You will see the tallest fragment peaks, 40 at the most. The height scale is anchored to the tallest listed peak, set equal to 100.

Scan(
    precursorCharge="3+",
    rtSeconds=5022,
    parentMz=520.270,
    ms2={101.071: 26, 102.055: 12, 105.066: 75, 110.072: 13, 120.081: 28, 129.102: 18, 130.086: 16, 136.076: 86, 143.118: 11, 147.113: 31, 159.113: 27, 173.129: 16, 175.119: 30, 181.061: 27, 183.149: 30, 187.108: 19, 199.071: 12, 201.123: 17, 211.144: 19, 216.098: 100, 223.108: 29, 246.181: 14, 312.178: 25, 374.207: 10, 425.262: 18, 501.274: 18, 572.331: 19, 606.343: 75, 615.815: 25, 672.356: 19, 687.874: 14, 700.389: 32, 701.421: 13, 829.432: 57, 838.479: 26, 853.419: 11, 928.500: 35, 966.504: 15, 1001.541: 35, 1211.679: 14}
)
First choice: SQLSSQVEQFLHR
Confidence: near certain, 99%
Modified residues: none | Formula: C67H107N21O22 | From protein: Apolipoprotein B-100 (APOB, P04114) | Protein's organism: Homo sapiens | Neutral mass: 1557.788 Da
Peak annotations:
imm Q: 101.071
imm E: 102.055
imm H: 110.072
imm F: 120.081
y1: 175.119
b2-17: 199.071
b2: 216.098
y2: 312.178
y3: 425.262
y4: 572.331
y10^2+: 615.815
y11^2+: 672.356
y5: 700.389
y6: 829.432
y7: 928.500

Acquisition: Material from Homo sapiens was analysed. The sample: material: saliva; clinical group: healthy; fraction: 8. The technique used to fragment the peptides was HCD.